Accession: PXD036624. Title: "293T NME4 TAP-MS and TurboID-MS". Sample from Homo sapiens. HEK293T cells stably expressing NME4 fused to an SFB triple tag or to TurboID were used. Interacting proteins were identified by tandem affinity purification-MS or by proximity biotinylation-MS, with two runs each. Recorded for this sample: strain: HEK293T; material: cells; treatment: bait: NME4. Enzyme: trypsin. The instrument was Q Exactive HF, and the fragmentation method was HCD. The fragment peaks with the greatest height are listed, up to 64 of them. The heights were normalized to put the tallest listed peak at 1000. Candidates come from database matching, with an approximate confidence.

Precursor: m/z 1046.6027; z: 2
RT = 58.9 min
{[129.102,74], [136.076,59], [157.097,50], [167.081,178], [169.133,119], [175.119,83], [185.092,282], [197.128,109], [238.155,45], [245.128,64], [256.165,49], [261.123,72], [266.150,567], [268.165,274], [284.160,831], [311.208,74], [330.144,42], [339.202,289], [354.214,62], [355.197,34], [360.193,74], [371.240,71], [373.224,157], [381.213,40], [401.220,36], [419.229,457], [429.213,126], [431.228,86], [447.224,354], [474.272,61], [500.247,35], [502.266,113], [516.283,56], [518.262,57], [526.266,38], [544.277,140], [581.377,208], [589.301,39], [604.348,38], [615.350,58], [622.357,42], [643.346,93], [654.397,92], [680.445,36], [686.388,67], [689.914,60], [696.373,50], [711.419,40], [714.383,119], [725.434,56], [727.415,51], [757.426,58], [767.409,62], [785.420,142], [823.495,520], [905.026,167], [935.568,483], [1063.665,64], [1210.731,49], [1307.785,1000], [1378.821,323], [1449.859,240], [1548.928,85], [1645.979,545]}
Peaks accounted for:
136.08 → imm. Y
157.10 → a2
167.08 → b2-H2O
169.13 → int. PV-CO
175.12 → y1
185.09 → b2
197.13 → int. PV
245.13 → int. PF
256.17 → a3
261.12 → int. YP
266.15 → b3-H2O
268.17 → int. PVA
284.16 → b3
339.20 → int. PVAA
354.21 → y3-NH3
355.20 → int. PSAV
360.19 → int. VYP
371.24 → y3
373.22 → int. PFK
419.23 → a4
429.21 → b4-H2O
431.23 → int. YPVA
447.22 → b4
516.28 → a5
526.27 → b5-H2O
544.28 → b5
581.38 → y5
615.35 → a6
643.35 → b6
654.40 → y12++
680.45 → y6
686.39 → a7
689.91 → y13++
696.37 → b7-H2O
714.38 → b7
725.43 → y14++
757.43 → a8
767.41 → b8-H2O
785.42 → b8
823.50 → y16++
905.03 → y17++
935.57 → y9
1063.67 → y10
1210.73 → y11
1307.79 → y12
1378.82 → y13
1449.86 → y14
1548.93 → y15
1645.98 → y16
Best candidate: PSVYPVAAPFKPSAVPLPVR
Match probability: 99%
PTMs: none; Molecular formula: C101H158N24O24; Theoretical neutral mass: 2091.1881 Da; Protein: Small ribosomal subunit protein mS35 (MRPS35, P82673); Residues: 67-86; Measured neutral mass: 2091.191 Da; Cleavage: one end was not made by the enzyme